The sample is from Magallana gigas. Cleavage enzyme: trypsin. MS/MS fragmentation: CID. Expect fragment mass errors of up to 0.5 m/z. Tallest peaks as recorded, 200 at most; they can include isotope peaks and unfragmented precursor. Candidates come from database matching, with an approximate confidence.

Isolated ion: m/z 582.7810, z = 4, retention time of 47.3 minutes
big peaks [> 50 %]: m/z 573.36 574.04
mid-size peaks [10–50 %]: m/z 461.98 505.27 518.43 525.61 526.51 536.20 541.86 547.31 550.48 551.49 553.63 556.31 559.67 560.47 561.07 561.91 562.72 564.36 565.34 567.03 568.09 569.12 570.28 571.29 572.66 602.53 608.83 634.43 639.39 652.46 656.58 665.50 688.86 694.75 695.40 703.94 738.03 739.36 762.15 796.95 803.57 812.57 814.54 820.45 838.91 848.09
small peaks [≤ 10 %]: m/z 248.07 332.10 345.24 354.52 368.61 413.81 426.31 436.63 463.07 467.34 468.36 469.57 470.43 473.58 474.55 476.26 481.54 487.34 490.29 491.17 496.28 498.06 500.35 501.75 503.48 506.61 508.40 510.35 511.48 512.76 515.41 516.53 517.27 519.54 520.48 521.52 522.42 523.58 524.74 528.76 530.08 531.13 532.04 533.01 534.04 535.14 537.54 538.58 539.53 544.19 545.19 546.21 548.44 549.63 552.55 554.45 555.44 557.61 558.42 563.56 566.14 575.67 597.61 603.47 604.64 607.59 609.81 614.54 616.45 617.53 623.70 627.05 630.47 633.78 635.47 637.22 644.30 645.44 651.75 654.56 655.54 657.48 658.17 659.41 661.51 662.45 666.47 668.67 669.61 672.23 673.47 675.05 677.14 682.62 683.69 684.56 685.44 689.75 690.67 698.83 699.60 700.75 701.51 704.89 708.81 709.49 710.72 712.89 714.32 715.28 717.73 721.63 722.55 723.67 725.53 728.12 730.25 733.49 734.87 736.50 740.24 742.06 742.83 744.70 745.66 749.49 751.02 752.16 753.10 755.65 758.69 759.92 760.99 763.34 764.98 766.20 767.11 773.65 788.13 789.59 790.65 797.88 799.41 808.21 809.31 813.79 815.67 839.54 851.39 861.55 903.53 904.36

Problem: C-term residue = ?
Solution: The residue is lysine (K).

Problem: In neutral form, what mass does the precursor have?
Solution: With 1.00728 as the proton mass, (m/z − 1.00728) × 4 = 2327.095 Da.

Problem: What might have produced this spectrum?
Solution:
1) VQHELEDAEERADTAEGSLTK [secure, 99%]

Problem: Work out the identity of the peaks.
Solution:
426.31	b7++
505.27	y5
634.43	y6
635.47	y6 M+1
639.39	y12++
703.94	y13++
736.50	b6
739.36	y14++
762.15	b13++
796.95	y15++
812.57	b14++
848.09	b15++
851.39	b7

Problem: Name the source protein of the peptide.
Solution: Paramyosin (CGI_10025110, K1R1B3), residues 638 to 658 (other genes whose proteins hold it: 1).

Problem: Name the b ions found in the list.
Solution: b6, b7, b13, b14 and b15.

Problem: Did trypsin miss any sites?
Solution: Cleavage was missed after R11, for a total of 1.

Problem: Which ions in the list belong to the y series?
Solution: y5, y6, y12, y13, y14 and y15.